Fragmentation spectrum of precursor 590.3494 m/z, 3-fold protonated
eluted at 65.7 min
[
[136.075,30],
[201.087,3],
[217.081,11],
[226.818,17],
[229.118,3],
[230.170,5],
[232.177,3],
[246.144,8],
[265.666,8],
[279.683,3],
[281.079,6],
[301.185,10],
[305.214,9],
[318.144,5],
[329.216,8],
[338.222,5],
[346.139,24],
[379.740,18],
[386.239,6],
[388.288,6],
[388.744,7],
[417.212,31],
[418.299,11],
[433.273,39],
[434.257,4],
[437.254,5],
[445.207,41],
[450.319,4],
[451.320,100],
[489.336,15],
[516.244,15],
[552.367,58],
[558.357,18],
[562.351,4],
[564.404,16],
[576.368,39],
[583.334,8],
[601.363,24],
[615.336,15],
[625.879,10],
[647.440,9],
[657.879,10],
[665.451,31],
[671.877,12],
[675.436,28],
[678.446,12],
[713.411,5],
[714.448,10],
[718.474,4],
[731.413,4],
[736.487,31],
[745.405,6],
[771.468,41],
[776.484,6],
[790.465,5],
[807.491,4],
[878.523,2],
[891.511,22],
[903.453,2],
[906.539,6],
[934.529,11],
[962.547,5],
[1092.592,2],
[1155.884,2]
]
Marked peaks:
whole tag	305.21
b1	418.30
y1	451.32
b2	489.34
b3-H2O	558.36
y2	564.40
b3	576.37
a4	647.44
b4	675.44
y3	678.45
b5	776.48
y4-NH3	790.47
y4	807.49
y5	878.52
b6	891.51
b7	962.55
Hits:
  (tmtpro)-LASVTDAENIK(tmtpro) [very strong]
Formula: C65[13C]14H135N15[15N]4O25
Calculated mass: 1768.0228 Da
Mass error: +2.0 ppm
Matched intensity: 33%
Backbone bonds with an ion: 10 of 10
Stretches of unproven order: none
Probable second peptide in the scan: (tmtpro)-QPALGYLN, charge 2, m/z 590.34; its peaks: y2 246.14, b3 601.36, b4 714.45, b5 771.47, b6 934.53

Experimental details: The digesting enzyme was trypsin. Spectra from Orbitrap Fusion Lumos.